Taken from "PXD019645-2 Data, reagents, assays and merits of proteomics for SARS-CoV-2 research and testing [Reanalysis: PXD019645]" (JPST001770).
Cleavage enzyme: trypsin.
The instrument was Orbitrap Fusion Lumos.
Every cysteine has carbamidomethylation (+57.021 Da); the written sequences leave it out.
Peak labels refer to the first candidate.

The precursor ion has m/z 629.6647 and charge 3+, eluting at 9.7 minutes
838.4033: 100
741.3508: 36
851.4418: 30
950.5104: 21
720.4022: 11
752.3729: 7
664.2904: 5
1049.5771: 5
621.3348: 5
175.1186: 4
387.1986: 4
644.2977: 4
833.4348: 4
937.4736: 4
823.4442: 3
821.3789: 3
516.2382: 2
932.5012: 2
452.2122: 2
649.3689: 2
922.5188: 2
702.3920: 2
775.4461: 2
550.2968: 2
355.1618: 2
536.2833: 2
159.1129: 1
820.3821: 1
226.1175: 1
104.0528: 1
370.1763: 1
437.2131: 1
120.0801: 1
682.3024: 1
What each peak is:
104.0528 → M immonium
175.1186 → y1
226.1175 → internal-PQ
355.1618 → internal-PQE
387.1986 → y3
437.2131 → internal-PTHT
452.2122 → internal-PPQE
516.2382 → y4
536.2833 → b5
550.2968 → internal-PTHTL
621.3348 → internal-PTHTLA
644.2977 → y5
649.3689 → b6
664.2904 → internal-PPQEPD
702.3920 → b7-H2O
720.4022 → b7
741.3508 → y6
821.3789 → y7-NH3
823.4442 → a8
833.4348 → b8-H2O
838.4033 → y7
851.4418 → b8
922.5188 → a9
932.5012 → b9-H2O
937.4736 → y8
950.5104 → b9
1049.5771 → b10
Hits: {"VPTHTLAMVVPPQEPDR": "99%"}
Bond coverage: 11 of 16 | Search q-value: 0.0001 | Order not fixed by the main ion series: V1-T5, P15-D16